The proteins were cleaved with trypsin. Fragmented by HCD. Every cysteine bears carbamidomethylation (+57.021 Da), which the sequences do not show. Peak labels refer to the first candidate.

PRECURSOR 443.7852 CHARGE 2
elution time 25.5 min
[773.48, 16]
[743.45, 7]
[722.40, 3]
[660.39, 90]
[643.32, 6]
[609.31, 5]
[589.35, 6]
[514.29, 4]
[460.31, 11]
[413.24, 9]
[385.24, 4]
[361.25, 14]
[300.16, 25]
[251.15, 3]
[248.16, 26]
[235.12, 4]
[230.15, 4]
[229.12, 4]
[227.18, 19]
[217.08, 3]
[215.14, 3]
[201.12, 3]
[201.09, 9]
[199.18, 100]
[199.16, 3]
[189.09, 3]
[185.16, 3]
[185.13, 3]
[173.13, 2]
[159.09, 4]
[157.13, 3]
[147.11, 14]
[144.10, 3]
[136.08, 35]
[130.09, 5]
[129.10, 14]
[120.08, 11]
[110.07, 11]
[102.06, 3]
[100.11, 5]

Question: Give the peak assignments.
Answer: 147.11 y1 +K; 248.16 y2 +T; 361.25 y3 +I; 460.31 y4 +V; 589.35 y5 +E; 660.39 y6 +A; 773.48 y7 +I; 227.18 b2 +LI; 129.10 y1-H2O; 130.09 y1-NH3; 230.15 y2-H2O; 199.18 a2; 157.13 internal IA-CO; 185.13 internal IA; 201.09 internal AE; 201.12 internal EV-CO; 215.14 internal IT; 229.12 internal EV; 300.16 internal AEV; 413.24 internal IAEV; 102.06 imm(E)

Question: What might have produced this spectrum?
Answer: LIAEVITK (prob. 99%)